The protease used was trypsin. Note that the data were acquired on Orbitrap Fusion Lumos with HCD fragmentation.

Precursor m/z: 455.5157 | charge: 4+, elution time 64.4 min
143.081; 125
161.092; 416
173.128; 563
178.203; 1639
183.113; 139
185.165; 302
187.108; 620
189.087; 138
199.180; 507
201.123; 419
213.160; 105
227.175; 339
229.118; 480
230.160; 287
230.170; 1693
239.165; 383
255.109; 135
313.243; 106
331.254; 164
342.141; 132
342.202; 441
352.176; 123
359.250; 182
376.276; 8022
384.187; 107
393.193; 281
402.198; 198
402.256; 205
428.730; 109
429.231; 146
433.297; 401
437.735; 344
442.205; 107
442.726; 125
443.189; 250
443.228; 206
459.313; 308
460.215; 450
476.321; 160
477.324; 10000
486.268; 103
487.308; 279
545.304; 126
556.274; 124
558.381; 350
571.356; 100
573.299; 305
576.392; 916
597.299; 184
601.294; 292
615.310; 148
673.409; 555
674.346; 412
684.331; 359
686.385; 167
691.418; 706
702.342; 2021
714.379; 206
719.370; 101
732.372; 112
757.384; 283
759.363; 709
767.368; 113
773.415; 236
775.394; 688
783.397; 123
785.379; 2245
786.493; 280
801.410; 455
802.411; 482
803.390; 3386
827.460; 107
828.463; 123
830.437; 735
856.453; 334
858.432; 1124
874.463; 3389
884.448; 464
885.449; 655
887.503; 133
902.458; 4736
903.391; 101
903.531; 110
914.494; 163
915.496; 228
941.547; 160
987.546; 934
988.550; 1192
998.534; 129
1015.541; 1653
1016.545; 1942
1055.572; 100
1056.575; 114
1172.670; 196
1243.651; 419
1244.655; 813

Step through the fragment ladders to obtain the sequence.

Precursor m/z 455.5157, charge 4+, neutral mass 1818.034 Da.

The y series goes from the C-terminus, and its starting value is water plus a proton (19.018):
y1 376.276: +357.258 = K(+229.16)
y2 477.324: +101.048 = T
y3 576.392: +99.068 = V
y4 691.418: +115.026 = D
From the end of the y ladder to the whole peptide (MH+): 1127.62 = a gap that this step does not resolve

b series (read from the N-terminus; start 1.007, a proton):
b2 189.087: +188.080 = a gap consistent with G + M, or S + T
b4 460.215: +271.128 = a gap consistent with D + R
b5 573.299: +113.084 = L/I
b6 702.342: +129.043 = E
b7 803.390: +101.048 = T
b8 902.458: +99.068 = V
b9 1015.541: +113.083 = L/I
b11 1243.651: +228.110 = a gap consistent with D + L/I, or E + V, or M + P
How far from the last b ion to MH+ minus water? 557.38 = a gap that this step does not resolve

Between the cleavages of b 1015.541 and y 691.418, by the precursor mass: 113.09 = L/I

Combined: <gap 188.080><gap 271.128>LETVLLDVTK(tmt). These steps give only the mass of each gap. I and L are not distinguished.

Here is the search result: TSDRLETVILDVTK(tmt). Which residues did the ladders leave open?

Gap 188.080 -> TS (188.080)
Gap 271.128 -> DR (271.128)
Peptide mass: 1818.030 Da (calculated).

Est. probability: 99%
Fragment annotation: [(161.092, "a(2)"), (173.128, "internal TV-CO"), (183.113, "internal TV-H2O"), (185.165, "internal VI-CO"), (189.087, "b(2)"), (199.180, "internal IL-CO"), (201.123, "internal TV"), (213.160, "internal VI"), (227.175, "internal IL"), (229.118, "internal LD"), (230.160, "y(2)-H2O++"), (230.170, "tag ion"), (239.165, "y(2)++"), (342.202, "internal ILD"), (359.250, "y(1)-NH3"), (376.276, "y(1)"), (393.193, "b(7)-H2O++"), (402.198, "b(7)++"), (429.231, "internal LDVT"), (442.205, "b(4)-H2O"), (442.726, "b(8)-H2O++"), (443.189, "b(4)-NH3"), (459.313, "y(2)-H2O"), (460.215, "b(4)"), (477.324, "y(2)"), (545.304, "a(5)"), (556.274, "b(5)-NH3"), (558.381, "y(3)-H2O"), (573.299, "b(5)"), (576.392, "y(3)"), (673.409, "y(4)-H2O"), (674.346, "a(6)"), (684.331, "b(6)-H2O"), (691.418, "y(4)"), (702.342, "b(6)"), (775.394, "a(7)"), (785.379, "b(7)-H2O"), (786.493, "y(5)-H2O"), (803.390, "b(7)"), (874.463, "a(8)"), (884.448, "b(8)-H2O"), (902.458, "b(8)"), (987.546, "a(9)"), (1015.541, "b(9)"), (1016.545, "b(9) iso1"), (1243.651, "b(11)")]